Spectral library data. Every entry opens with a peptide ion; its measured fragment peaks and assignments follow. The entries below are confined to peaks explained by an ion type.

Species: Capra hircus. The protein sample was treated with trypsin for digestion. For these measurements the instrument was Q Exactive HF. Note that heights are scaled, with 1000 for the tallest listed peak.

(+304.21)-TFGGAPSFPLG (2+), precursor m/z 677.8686
	157.098  77 int. PS-CO
	167.082  196 int. PS-H2O
	183.149  1000 int. PL-CO
	185.093  101 int. PS
	189.124  196 y2
	211.144  612 int. PL
	286.177  690 y3
	305.209  90 tag ion
	406.256  217 b1
	525.330  56 a2
	535.311  75 b2-H2O
	553.325  140 b2
	610.346  136 b3
	639.374  61 a4
	649.358  65 b4-H2O
	667.367  588 b4
	710.410  417 a5
	720.397  62 b5-H2O
	738.403  825 b5
	894.497  113 a7
	904.480  315 b7-H2O
	922.492  250 b7
	1041.559  170 a8
	1069.562  61 b8
Confidence: confident

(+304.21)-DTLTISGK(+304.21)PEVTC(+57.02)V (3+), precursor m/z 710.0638
	133.043  458 immonium C(cam)
	260.106  224 y2-H2O
	278.117  687 y2
	305.212  345 tag ion
	326.172  379 int. PEV
	379.165  200 y3
	420.239  1000 b1
	503.275  243 b2-H2O
	521.287  660 b2
	577.361  277 int. SGK(+304.21)
	606.373  188 a3
	616.359  169 b3-H2O
	634.371  556 b3
	712.931  281 b8^2
	713.435  295 b8^2+i
	717.408  768 b4-H2O
	735.420  540 b4
	830.496  155 b5-H2O
	848.498  185 b5
Confidence: confident

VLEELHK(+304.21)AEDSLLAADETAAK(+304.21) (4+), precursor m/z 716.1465
	102.055  322 immonium E
	110.071  268 immonium H
	143.082  138 int. AA
	173.092  121 int. TA
	185.165  236 a2
	213.160  191 b2
	217.083  124 int. ED-CO
	245.077  132 int. ED
	451.314  911 y1
	522.351  1000 y2
	577.346  252 b7^2
	593.388  424 y3
	612.867  187 b8^2
	677.384  132 b9^2
	694.436  201 y4
	734.899  386 b10^2
	769.409  538 b11-H2O^2
	778.413  662 b11^2
	825.951  439 b12-H2O^2
	834.956  499 b12^2
	891.496  241 b13^2
Confidence: confident